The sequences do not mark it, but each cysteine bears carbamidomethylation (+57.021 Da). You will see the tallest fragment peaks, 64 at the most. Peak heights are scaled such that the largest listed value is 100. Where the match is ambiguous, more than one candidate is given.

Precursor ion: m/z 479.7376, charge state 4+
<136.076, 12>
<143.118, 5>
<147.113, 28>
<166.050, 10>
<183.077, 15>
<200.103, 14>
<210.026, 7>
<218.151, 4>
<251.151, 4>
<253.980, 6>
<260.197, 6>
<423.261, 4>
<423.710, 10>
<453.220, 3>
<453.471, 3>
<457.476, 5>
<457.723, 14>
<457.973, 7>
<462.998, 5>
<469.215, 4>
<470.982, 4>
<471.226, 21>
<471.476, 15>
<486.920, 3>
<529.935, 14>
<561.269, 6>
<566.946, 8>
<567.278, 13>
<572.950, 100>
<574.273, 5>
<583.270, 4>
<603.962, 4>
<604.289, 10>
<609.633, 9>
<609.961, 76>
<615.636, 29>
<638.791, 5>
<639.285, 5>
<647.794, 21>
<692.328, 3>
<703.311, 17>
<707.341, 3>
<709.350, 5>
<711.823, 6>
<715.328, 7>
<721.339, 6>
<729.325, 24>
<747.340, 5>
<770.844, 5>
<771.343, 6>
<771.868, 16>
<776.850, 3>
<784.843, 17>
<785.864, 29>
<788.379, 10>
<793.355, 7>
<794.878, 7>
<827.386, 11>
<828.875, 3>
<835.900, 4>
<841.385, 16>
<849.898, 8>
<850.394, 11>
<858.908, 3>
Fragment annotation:
y13+++: 572.950
y14+++: 615.636
y1: 147.113
b2-NH3: 183.077
y12+++: 529.935
b2: 200.103
imm Y: 136.076
y2: 260.197
b12++: 747.340
y3: 423.261
y11+++: 486.920
b13++: 828.875
Ranking:
- AQEEQARREHEEYLK	0.98
Modifications: none
Error: +1.5 ppm
Explained intensity: 31%
Source protein: DDRGK domain-containing protein 1 (Ddrgk1, Q80WW9)
Residues: 178-192
Observed mass: 1914.921 Da
Stretches of unproven order: Q5-E12

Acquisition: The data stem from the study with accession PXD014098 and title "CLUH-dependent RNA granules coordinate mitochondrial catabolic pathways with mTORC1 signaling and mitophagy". The analysed material came from Mus musculus. Proteins were cut into peptides with trypsin. Spectra were acquired by HCD fragmentation; the instrument was Q Exactive.